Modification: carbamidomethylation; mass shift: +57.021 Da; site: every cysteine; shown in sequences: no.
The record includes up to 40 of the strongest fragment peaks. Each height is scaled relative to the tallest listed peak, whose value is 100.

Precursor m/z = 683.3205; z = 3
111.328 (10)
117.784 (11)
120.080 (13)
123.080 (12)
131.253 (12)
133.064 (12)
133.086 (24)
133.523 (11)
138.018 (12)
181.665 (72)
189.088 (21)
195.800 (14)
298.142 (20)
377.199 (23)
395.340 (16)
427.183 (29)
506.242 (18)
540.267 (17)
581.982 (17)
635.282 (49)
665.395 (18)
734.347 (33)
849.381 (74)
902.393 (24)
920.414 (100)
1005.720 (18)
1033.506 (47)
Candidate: SETSAPAEELLADVEEAMR [0.90]
Elemental formula: C84H138N22O35S
Share of listed intensity explained: 63%
Backbone bonds with an ion: 7 of 18
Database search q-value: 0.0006
Protein: Conserved protein (Rv1466, O53157)
Assigned peaks: 377.199: y3; 506.242: y4; 635.282: y5; 734.347: y6; 849.381: y7; 920.414: y8; 1033.506: y9; 902.393: y8-H2O; 189.088: a2; 298.142: internal PAE; 427.183: internal PAEE; 540.267: internal PAEEL

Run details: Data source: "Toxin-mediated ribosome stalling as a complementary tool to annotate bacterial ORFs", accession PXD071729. The sample analysed here came from Mycobacterium tuberculosis H37Rv. Peptides were generated by digestion with trypsin. Spectra were acquired on Orbitrap Eclipse.